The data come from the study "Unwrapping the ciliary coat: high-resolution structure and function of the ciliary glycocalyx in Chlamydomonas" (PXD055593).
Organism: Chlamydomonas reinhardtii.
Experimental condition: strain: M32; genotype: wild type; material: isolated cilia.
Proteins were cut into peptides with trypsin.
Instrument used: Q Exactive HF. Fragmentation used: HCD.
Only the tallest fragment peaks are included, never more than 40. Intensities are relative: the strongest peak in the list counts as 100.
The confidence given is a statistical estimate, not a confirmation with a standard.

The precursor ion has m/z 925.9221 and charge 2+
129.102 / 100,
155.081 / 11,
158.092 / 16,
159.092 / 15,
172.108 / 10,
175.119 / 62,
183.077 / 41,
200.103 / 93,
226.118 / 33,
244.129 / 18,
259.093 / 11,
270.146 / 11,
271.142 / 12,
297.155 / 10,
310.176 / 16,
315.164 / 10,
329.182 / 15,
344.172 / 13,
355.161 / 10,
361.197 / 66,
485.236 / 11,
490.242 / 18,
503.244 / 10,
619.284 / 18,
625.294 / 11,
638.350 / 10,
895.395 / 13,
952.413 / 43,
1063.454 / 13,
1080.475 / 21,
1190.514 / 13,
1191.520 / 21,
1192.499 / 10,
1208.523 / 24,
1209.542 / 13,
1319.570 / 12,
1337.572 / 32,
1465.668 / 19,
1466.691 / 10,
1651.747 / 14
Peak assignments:
175.119	y1 +R
361.197	y2 +W
490.242	y3 +E
619.284	y4 +E
895.395	y6 +FE
952.413	y7 +G
1080.475	y8 +Q
1208.523	y9 +Q
1337.572	y10 +E
1465.668	y11 +K
1651.747	y13 +AD
200.103	b2 +AQ
271.142	b3 +A
158.092	y1-NH3
344.172	y2-NH3
1063.454	y8-NH3
1190.514	y9-H2O
1319.570	y10-H2O
183.077	b2-NH3
625.294	b6-H2O
172.108	a2
244.129	DK internal
259.093	EE internal
315.164	ADK internal
159.092	imm. W
Candidates, best first:
1. AQADKEQQGFEEEWR [high, 99%]
PTMs: none
Formula: C79H115N23O29
Calculated mass: 1849.8231 Da
Precursor mass error: +3.5 ppm
Organism: Chlamydomonas reinhardtii
Observed mass: 1849.830 Da
Stretches of unproven order: A1-Q2, F10-E11